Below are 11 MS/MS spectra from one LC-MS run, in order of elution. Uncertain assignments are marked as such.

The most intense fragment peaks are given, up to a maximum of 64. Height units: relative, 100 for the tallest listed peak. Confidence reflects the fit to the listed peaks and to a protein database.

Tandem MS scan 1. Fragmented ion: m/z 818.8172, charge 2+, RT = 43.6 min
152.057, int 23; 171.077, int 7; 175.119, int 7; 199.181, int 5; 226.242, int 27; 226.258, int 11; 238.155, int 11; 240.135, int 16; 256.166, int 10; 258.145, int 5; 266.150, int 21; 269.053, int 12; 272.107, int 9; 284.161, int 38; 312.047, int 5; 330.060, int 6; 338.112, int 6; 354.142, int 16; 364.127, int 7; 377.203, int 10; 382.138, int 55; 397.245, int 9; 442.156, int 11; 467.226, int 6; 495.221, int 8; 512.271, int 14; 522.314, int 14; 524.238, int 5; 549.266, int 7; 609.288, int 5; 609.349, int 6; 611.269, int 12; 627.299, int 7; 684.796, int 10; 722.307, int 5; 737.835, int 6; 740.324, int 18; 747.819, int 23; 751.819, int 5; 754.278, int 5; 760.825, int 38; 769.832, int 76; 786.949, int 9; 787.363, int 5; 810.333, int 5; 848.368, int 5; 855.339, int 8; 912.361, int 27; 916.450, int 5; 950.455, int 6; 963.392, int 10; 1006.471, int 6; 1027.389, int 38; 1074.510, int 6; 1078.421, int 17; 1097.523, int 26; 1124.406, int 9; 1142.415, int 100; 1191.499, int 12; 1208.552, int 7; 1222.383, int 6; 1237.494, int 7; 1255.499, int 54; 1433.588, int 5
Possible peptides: {"S[Phospho]TLLDDGDESM[Oxidation]TEK": 0.70, "ST[Phospho]LLDDGDESM[Oxidation]TEK": 0.25}
Fragment annotation (top candidate):
1142.415 y10
769.832 precursor-H3PO4^2
382.138 b3
1255.499 y11
284.161 b3-H3PO4
1027.389 y9
912.361 y8
1078.421 y10-CH4SO
354.142 a3
512.271 b5-H3PO4
611.269 y5
1191.499 y11-CH4SO
269.053 b2
963.392 y9-CH4SO
377.203 y3
684.796 y12^2
1124.406 y10-H2O
397.245 b4-H3PO4
495.221 b4
855.339 y7
364.127 b3-H2O
171.077 b2-H3PO4
1237.494 y11-H2O
627.299 b6-H3PO4
467.226 a4
848.368 y8-CH4SO
258.145 y2-H2O
524.238 y4
722.307 y6-H2O

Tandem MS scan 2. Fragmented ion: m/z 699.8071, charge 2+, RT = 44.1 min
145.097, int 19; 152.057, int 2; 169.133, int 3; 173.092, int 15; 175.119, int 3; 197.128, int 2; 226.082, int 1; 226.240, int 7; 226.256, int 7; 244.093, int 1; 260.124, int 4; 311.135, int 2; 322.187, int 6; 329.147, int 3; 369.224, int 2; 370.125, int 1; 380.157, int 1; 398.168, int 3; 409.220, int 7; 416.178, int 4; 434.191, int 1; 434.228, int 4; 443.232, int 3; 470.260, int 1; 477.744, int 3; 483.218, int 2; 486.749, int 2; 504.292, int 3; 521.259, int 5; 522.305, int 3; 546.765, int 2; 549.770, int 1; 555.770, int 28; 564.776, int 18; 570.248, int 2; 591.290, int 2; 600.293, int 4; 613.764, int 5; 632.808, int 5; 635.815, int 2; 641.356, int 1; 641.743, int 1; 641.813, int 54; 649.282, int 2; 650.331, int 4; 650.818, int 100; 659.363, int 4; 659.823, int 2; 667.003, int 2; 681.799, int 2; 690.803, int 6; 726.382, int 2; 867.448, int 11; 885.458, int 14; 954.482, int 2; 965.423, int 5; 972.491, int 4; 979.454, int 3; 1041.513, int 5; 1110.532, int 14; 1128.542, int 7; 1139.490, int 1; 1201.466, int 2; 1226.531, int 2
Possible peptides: {"TASS[Phospho]SPEHLSFR": 0.75, "TASSS[Phospho]PEHLSFR": 0.25}
Fragment annotation (top candidate):
650.818 precursor-H3PO4^2
145.097 a2
564.776 y10-H3PO4^2
173.092 b2
885.458 y7
867.448 y7-H2O
1128.542 y10-H3PO4
409.220 y3
690.803 precursor-H2O^2
322.187 y2
521.259 y9-H3PO4^2
613.764 y10^2
1041.513 y9-H3PO4
659.363 y5
434.228 y7-H2O^2
972.491 y8
600.293 y11-H3PO4^2
416.178 b5-H3PO4
260.124 b3
175.119 y1
522.305 y4
443.232 y7^2
504.292 y4-H2O
329.147 b4-H3PO4
477.744 y8-H2O^2
979.454 b10-H3PO4
954.482 y8-H2O
486.749 y8^2
570.248 y9^2
1226.531 y10
649.282 y11^2
1139.490 y9
641.356 y5-H2O

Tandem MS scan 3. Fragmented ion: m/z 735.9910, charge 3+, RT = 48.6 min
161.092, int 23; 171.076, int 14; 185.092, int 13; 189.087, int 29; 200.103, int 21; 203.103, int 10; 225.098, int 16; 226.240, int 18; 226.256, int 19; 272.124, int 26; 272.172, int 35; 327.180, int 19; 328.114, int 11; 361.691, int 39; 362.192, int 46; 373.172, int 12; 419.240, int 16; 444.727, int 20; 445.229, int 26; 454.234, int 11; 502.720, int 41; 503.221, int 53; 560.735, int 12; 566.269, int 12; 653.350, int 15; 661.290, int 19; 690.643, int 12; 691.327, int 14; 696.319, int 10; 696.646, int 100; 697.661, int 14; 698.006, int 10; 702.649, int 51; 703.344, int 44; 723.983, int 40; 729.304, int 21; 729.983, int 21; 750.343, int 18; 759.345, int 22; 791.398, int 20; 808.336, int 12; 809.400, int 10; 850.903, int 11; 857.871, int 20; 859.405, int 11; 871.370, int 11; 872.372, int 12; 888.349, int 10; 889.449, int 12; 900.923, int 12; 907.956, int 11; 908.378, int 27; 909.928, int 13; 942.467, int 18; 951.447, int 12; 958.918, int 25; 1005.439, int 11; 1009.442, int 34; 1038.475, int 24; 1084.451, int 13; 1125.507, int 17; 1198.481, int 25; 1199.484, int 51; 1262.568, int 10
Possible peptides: {"STTTTVS[Phospho]SVHSPTTDQDFSK": 0.55, "STTTTVSS[Phospho]VHSPTTDQDFSK": 0.30}
Fragment annotation (top candidate):
1009.442 y18^2
189.087 b2
272.124 b3-H2O
958.918 y17^2
1038.475 y9
161.092 a2
759.345 y14-H3PO4^2
729.983 precursor-H2O^3
857.871 y15^2
1125.507 y10
171.076 b2-H2O
909.928 y17-H3PO4^2
808.336 y14^2
373.172 b4-H2O
859.405 y16-H3PO4^2
1262.568 y11

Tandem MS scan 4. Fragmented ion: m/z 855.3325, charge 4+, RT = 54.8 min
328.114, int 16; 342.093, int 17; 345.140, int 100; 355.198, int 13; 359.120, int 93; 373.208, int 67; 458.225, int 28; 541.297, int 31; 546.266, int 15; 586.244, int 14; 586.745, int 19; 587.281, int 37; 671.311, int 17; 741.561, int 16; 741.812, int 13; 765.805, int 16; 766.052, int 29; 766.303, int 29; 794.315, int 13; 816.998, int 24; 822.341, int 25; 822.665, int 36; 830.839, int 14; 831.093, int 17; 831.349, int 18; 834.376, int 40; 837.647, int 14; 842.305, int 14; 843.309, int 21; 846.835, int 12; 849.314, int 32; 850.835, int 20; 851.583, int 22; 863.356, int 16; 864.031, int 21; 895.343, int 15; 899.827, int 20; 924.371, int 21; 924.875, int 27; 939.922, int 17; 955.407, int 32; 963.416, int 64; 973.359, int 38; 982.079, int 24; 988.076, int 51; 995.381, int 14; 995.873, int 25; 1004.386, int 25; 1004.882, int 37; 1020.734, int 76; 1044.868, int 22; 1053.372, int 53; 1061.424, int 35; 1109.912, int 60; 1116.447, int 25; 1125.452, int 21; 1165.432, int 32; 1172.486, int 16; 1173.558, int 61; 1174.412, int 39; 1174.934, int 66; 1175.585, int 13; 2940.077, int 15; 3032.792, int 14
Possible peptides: unidentified

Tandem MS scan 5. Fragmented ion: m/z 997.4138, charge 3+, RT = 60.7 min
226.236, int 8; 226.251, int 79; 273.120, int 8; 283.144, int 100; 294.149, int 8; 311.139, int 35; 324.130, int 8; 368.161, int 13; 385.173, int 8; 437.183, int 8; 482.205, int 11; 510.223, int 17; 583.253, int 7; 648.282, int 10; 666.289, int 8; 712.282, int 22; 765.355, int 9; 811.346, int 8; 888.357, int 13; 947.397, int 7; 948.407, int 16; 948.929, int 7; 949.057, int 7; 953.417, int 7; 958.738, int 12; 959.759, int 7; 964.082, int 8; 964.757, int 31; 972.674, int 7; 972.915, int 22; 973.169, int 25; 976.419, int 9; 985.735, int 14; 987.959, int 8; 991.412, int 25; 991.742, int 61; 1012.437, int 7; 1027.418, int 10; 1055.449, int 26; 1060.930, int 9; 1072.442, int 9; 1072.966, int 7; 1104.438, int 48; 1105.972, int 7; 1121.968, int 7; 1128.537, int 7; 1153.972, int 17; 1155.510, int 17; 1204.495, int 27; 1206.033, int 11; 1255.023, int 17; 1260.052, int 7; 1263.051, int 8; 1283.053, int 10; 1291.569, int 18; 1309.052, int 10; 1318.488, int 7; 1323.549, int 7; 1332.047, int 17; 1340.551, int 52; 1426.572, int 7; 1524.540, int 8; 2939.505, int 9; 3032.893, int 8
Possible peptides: {"FYGNTTVSSTSAHLTNS[Phospho]DSEVSDSEM[Oxidation]K": 0.70, "FYGNTTVSSTSAHLT[Phospho]NSDSEVSDSEM[Oxidation]K": 0.20}
Fragment annotation (top candidate):
283.144 a2
991.742 precursor-NH3^3
1340.551 y25^2
1104.438 y20^2
311.139 b2
964.757 precursor-H3PO4^3
1204.495 y22^2
1055.449 y20-H3PO4^2
991.412 precursor-H2O^3
712.282 y6
1291.569 y25-H3PO4^2
510.223 y4
1153.972 y21^2
1155.510 y22-H3PO4^2
1332.047 y25-NH3^2
1255.023 y23^2
368.161 b3
482.205 b4
1206.033 y23-H3PO4^2
1027.418 y9
648.282 y6-CH4SO
1072.442 y20-CH4SO^2
765.355 b7-H2O
1060.930 y19^2
1524.540 y13
294.149 y2
811.346 y7
273.120 int. GNT
1263.051 y24-H3PO4^2
666.289 b6-H2O
1121.968 y21-CH4SO^2
1426.572 y13-H3PO4
583.253 b5

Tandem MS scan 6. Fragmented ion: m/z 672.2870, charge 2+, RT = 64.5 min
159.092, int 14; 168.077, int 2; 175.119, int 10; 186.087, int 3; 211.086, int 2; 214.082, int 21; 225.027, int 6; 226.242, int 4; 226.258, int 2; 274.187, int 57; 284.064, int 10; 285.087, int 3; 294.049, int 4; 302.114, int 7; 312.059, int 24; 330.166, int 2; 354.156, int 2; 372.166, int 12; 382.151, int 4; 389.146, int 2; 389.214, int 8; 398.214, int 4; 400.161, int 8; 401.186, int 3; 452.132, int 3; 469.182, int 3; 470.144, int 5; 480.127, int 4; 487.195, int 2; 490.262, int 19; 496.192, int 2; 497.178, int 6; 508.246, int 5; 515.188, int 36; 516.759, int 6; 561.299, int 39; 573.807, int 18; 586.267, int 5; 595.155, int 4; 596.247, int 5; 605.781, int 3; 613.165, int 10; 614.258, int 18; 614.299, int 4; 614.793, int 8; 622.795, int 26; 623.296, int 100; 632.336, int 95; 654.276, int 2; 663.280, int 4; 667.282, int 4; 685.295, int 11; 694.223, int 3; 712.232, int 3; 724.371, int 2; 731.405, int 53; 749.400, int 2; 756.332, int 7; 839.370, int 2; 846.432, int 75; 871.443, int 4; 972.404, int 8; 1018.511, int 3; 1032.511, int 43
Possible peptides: {"S[Phospho]GSWDVAATDVR": 0.85, "SGS[Phospho]WDVAATDVR": 0.10}
Fragment annotation (top candidate):
623.296 precursor-H3PO4^2
632.336 y6
846.432 y8
274.187 y2
731.405 y7
1032.511 y9
561.299 y5
515.188 b5-H3PO4
312.059 b3
214.082 b3-H3PO4
490.262 y4
614.258 b6-H3PO4
159.092 imm. W
685.295 b7-H3PO4
284.064 a3
175.119 y1
613.165 b5
400.161 b4-H3PO4
972.404 b10-H3PO4
389.214 y3
756.332 b8-H3PO4
302.114 int. WD
225.027 b2
516.759 y9^2
508.246 y9-NH3^2
294.049 b3-H2O
480.127 b4-H2O
595.155 b5-H2O
663.280 precursor-H2O^2
712.232 b6
694.223 b6-H2O
389.146 int. SWD

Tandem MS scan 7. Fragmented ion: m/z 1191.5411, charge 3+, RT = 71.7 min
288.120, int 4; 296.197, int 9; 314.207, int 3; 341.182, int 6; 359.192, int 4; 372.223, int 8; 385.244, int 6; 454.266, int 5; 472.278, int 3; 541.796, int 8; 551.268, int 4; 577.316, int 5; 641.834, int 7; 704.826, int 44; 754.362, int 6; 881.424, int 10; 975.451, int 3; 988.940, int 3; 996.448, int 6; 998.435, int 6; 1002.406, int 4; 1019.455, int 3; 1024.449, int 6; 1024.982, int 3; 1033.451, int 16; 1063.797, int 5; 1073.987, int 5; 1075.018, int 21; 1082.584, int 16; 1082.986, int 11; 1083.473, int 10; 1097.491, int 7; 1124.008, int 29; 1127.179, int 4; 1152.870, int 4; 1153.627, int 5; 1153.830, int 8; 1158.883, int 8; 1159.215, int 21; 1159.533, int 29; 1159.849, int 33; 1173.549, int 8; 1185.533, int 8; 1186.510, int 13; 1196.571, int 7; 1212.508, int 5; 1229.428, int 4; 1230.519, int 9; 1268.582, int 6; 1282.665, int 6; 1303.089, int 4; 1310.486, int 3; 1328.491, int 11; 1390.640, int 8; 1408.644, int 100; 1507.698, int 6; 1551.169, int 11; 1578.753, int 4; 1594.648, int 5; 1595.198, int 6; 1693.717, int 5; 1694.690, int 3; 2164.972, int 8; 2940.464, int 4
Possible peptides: {"ISLASPAETS[Phospho]PDKGDASASEAVPDVTDSKDTSESK": 0.85}
Fragment annotation:
1408.644 y13
704.826 y13^2
1159.215 precursor-H3PO4^3 isotope
1033.451 b21^2
1082.986 b22^2
1551.169 y30^2
881.424 y8
296.197 b3-H2O
1158.883 precursor-H3PO4^3
2164.972 b22
1185.533 precursor-H2O^3
1390.640 y13-H2O
1097.491 y10
1196.571 y11
1507.698 y14
754.362 y14^2
341.182 int. PDK
1024.449 b21-H2O^2
385.244 b4
996.448 y9
1268.582 y25^2
1073.987 b22-H2O^2
454.266 b5-H2O
1303.089 y26-H3PO4^2
551.268 y5
359.192 int. SLAS
288.120 int. ASE
1578.753 y15
314.207 b3
472.278 b5
1019.455 b10-H2O

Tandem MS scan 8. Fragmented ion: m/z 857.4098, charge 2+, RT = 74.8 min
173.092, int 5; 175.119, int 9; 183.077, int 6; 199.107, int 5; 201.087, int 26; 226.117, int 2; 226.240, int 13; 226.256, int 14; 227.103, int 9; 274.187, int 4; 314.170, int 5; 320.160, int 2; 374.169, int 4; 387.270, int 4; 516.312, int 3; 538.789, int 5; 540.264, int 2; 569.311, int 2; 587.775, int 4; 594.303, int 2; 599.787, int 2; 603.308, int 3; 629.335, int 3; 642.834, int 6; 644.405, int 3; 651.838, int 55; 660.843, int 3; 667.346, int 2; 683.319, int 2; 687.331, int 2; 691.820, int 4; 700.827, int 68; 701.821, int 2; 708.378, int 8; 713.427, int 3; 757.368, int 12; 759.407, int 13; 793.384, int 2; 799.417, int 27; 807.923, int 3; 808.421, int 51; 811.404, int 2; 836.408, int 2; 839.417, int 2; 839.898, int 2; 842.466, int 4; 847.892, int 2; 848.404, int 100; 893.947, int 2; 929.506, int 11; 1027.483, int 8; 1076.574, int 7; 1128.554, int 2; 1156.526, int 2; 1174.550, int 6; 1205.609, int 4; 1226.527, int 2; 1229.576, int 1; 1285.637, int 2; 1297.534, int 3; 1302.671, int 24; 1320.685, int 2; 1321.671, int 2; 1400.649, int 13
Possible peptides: {"EALPEFSES[Phospho]KEIVR": 0.98}
Fragment annotation:
848.404 precursor-H2O^2
700.827 y11^2
651.838 y11-H3PO4^2
808.421 precursor-H3PO4^2
201.087 b2
1302.671 y11-H3PO4
1400.649 y11
757.368 y12^2
929.506 y8-H3PO4
175.119 y1
227.103 int. PE
708.378 y12-H3PO4^2
1027.483 y8
1076.574 y9-H3PO4
1174.550 y9
183.077 b2-H2O
538.789 y9-H3PO4^2
199.107 int. PE-CO
173.092 a2
314.170 b3
274.187 y2
1205.609 y10-H3PO4
587.775 y9^2
387.270 y3
374.169 int. PEF
691.820 y11-H2O^2
842.466 y7-H3PO4
516.312 y4
603.308 y10-H3PO4^2
644.405 y5
713.427 y6-H3PO4
811.404 y6
687.331 b6
793.384 y6-H2O
1156.526 y9-H2O
540.264 b5
1229.576 b11-H3PO4

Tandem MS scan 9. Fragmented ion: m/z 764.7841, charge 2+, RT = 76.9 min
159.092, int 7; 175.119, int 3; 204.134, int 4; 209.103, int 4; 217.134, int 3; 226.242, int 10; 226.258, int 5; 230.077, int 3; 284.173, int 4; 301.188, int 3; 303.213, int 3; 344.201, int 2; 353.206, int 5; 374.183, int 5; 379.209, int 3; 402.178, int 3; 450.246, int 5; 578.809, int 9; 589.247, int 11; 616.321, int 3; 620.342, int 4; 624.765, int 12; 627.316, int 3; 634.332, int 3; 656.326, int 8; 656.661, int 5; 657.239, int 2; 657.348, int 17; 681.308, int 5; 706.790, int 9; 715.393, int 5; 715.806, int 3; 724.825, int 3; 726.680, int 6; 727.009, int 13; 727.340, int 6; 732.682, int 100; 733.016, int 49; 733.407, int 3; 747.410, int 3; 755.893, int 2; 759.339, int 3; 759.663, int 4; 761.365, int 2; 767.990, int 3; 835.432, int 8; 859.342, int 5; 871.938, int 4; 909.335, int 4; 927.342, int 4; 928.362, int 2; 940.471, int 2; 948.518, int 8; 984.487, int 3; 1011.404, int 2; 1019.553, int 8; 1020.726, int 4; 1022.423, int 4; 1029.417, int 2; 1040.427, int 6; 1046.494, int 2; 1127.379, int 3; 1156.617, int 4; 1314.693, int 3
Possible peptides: {"TGGWTS[Phospho]PFM[Oxidation]S[Phospho]PGK": 0.65, "TGGWT[Phospho]SPFM[Oxidation]S[Phospho]PGK": 0.25}
Fragment annotation (top candidate):
159.092 imm. W
374.183 a4
859.342 y7
204.134 y2
1127.379 y9
301.188 y3
402.178 b4
761.365 y7-H3PO4
1029.417 y9-H3PO4
928.362 y8-H3PO4
657.239 y10^2

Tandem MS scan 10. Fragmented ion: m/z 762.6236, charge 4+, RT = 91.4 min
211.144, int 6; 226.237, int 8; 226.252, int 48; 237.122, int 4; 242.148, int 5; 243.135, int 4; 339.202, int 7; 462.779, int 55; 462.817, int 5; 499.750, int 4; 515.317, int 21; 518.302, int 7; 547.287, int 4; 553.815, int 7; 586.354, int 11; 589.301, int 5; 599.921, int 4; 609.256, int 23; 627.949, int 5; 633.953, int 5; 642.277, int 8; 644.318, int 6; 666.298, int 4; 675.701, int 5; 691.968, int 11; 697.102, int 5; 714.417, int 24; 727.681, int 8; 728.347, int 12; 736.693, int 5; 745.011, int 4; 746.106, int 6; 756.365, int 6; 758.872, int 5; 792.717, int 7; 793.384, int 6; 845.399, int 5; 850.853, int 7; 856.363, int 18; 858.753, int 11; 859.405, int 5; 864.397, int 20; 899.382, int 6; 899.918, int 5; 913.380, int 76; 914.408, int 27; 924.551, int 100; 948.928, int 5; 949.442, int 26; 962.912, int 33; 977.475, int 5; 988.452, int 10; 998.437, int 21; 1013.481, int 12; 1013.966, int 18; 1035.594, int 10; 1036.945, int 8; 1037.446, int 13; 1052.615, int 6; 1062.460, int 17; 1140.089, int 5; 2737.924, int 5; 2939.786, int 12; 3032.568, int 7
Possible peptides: {"VASDTYREPHQS[Phospho]PYNVAQPLQAPIGTK": 0.90}
Fragment annotation:
924.551 y9
913.380 b15^2
462.779 y9^2
962.912 b16^2
949.442 b17-H3PO4^2
714.417 y7
609.256 b15^3
515.317 y5
998.437 b17^2
864.397 b15-H3PO4^2
856.363 b14^2
1062.460 b18^2
1013.481 b18-H3PO4^2
586.354 y6
858.753 y22^3
1035.594 y10-NH3
642.277 b16^3
553.815 y11-NH3^2
518.302 y10-NH3^2
339.202 int. QPL
1052.615 y10
793.384 b7
211.144 int. PL
242.148 int. LQ

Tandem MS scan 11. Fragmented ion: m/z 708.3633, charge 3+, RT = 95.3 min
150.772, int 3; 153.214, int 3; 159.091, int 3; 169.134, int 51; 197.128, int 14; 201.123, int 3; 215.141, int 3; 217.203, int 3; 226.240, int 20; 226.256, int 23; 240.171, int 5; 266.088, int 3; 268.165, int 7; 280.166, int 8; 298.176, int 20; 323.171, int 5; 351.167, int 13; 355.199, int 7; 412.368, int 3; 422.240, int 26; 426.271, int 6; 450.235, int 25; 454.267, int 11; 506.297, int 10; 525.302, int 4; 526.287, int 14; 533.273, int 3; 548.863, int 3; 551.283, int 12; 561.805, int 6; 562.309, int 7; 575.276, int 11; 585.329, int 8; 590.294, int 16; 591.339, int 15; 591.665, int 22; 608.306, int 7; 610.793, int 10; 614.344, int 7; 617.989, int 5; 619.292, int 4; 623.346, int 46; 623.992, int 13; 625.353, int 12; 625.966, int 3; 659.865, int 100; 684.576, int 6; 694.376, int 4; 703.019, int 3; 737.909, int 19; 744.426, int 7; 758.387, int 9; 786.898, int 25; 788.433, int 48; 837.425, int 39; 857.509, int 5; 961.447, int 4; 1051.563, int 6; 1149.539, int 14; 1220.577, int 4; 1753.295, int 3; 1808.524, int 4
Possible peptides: {"[Gln->pyro-Glu]-QAAPVTGVPVAPTLDQRPS[Phospho]R": 0.85}
Fragment annotation:
659.865 y12-H3PO4^2
169.134 int. PV-CO
788.433 y15-H3PO4^2
837.425 y15^2
422.240 a5
450.235 b5
786.898 y14^2
298.176 int. PVT
737.909 y14-H3PO4^2
590.294 b7-H2O
526.287 y9-H3PO4^2
197.128 int. PV
1149.539 y9
623.992 y17^3
351.167 b4
625.353 y5-H3PO4
551.283 b6
454.267 int. PVTGV
575.276 y9^2
610.793 y10^2
758.387 y13^2
280.166 int. PVT-H2O
355.199 int. PVTG
268.165 int. APV
608.306 b7
562.309 y10-H3PO4^2 isotope
1051.563 y9-H3PO4
561.805 y10-H3PO4^2
323.171 a4
1220.577 y10
533.273 b6-H2O
201.123 int. VT
215.141 int. TL

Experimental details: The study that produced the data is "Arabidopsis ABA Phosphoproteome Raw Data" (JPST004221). Source organism: Arabidopsis thaliana. Protein digestion was performed with trypsin. Instrument: Q Exactive (fragmentation by HCD).